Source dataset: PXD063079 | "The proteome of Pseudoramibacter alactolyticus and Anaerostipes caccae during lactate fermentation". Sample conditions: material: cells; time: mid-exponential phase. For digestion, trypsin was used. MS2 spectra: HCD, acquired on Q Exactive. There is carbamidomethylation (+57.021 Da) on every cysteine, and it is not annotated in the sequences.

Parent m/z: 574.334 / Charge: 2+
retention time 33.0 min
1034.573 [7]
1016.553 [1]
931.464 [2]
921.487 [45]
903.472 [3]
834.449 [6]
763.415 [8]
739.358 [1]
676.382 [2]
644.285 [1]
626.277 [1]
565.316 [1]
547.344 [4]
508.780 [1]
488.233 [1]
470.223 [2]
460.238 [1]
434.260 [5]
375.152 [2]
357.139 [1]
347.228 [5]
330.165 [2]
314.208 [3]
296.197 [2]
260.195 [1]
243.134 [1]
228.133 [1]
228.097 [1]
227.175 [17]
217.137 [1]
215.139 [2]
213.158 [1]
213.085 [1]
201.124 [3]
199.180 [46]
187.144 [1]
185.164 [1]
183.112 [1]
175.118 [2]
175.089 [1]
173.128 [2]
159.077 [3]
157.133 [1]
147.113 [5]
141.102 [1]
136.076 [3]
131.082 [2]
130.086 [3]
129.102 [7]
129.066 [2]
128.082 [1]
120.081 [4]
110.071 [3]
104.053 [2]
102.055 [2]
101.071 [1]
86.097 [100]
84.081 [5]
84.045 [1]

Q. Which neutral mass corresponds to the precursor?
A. 1146.653 Da, calculated as (m/z − 1.00728) × 2.

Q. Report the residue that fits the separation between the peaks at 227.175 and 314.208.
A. Delta = 87.033; match: serine (S) (residue mass 87.032).

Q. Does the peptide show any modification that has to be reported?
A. No, none.

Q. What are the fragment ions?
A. 147.113 -> y1, 260.195 -> y2, 347.228 -> y3, 434.260 -> y4, 547.344 -> y5, 676.382 -> y6, 763.415 -> y7, 834.449 -> y8, 921.487 -> y9, 1034.573 -> y10, 227.175 -> b2, 314.208 -> b3, 129.102 -> y1-H2O, 130.086 -> y1-NH3, 903.472 -> y9-H2O, 1016.553 -> y10-H2O, 508.780 -> y10-H2O++, 296.197 -> b3-H2O, 199.180 -> a2, 131.082 -> internal SA-CO, 159.077 -> internal SA, 173.128 -> internal LS-CO, 183.112 -> internal LS-H2O, 201.124 -> internal LS, 215.139 -> internal EL-CO, 243.134 -> internal EL, 330.165 -> internal SEL, 375.152 -> internal SASE, 84.045 -> immonium E-H2O, 84.081 -> immonium K-NH3, 86.097 -> immonium L/I, 102.055 -> immonium E

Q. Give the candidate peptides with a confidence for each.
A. ILSASELSSLK
Match confidence: firm, 99%
Other possibilities: none in contention

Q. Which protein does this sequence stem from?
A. Ricin-type beta-trefoil lectin domain protein (HMP0721_0571, E6MEY8, Pseudoramibacter alactolyticus), residues 169 to 179.

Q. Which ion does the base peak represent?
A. The ion immonium L/I accounts for m/z 86.097: the immonium ion of leucine or isoleucine.

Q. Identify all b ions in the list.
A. b2 and b3.

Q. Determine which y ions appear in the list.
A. y1, y2, y3, y4, y5, y6, y7, y8, y9 and y10.